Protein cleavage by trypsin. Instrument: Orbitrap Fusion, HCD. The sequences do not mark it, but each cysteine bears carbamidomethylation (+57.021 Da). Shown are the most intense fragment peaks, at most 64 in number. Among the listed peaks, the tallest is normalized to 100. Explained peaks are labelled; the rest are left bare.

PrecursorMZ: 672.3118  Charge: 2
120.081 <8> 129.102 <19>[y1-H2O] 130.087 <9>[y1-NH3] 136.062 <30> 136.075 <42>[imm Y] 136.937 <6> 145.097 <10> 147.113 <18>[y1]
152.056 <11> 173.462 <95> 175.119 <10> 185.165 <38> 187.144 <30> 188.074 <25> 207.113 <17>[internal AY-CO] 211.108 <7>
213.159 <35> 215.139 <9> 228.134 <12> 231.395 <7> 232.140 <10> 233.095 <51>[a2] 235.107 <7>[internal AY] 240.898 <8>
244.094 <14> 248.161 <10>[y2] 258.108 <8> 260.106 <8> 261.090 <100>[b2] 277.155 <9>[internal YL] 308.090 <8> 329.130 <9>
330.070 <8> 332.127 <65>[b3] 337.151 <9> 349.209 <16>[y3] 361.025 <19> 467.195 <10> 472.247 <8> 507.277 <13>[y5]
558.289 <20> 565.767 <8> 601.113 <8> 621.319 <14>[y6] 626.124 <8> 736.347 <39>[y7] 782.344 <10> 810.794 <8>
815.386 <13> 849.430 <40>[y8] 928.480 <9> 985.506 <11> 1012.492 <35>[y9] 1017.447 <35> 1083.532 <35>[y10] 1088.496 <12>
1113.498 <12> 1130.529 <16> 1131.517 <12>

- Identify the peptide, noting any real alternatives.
  MEAYLDNSATTK
Estimated confidence: firm
Also possible: none close

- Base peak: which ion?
  The peak at m/z 261.090 comes from b2, that is, the first 2 residues (ME), charge 1+.

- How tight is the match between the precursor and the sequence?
  The deviation from the calculated m/z of 672.3110 is +1.2 ppm.

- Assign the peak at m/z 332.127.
  You are looking at b3 at m/z 332.127, which corresponds to the first 3 residues (MEA), charge 1+.